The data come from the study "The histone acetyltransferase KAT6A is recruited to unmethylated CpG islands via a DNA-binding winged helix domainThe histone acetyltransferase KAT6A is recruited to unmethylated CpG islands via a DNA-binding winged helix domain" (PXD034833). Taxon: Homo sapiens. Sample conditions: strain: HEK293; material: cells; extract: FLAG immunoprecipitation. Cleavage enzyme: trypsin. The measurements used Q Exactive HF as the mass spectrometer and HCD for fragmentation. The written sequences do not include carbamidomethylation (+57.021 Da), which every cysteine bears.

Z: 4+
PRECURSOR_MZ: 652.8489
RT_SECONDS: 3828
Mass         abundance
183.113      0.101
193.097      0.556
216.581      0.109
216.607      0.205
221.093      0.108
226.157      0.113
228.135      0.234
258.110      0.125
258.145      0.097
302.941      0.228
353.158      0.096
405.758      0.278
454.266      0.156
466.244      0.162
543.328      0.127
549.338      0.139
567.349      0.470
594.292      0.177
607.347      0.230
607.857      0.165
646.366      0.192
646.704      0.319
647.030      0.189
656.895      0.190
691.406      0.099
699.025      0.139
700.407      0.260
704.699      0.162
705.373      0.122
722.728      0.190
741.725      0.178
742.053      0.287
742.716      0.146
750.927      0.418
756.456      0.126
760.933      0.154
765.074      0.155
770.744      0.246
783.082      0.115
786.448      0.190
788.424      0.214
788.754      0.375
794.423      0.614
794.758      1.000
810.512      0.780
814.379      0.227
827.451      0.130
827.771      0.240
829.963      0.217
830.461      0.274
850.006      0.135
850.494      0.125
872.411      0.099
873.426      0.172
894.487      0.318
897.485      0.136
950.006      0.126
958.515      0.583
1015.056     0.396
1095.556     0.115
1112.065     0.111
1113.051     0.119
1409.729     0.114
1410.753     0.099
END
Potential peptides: {"GAVASGHLQESATSVQTALLNRLER": "confident"}
Elemental formula: C109H186N36O38
Error: -2.4 ppm
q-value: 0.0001
Protein match: Aftiphilin (AFTPH, Q6ULP2)
Neutral mass: 2607.366 Da
Order not shown by the fragments: G1-A2, S5-G6, T17-R25
Matched peaks: 228.135 b3, 258.145 internal-VAS, 353.158 internal-ASGH, 543.328 y9^2, 607.347 y10^2, 656.895 y11^2, 691.406 y12-H2O^2, 700.407 y12^2, 722.728 y19^3, 750.927 y13^2, 770.744 y21^3, 786.448 y14^2, 794.423 y22^3, 794.758 y22^3 M+1, 827.451 y23^3, 829.963 y15^2, 830.461 y15^2 M+1, 894.487 y16^2, 950.006 y17-NH3^2, 958.515 y17^2, 1015.056 y18^2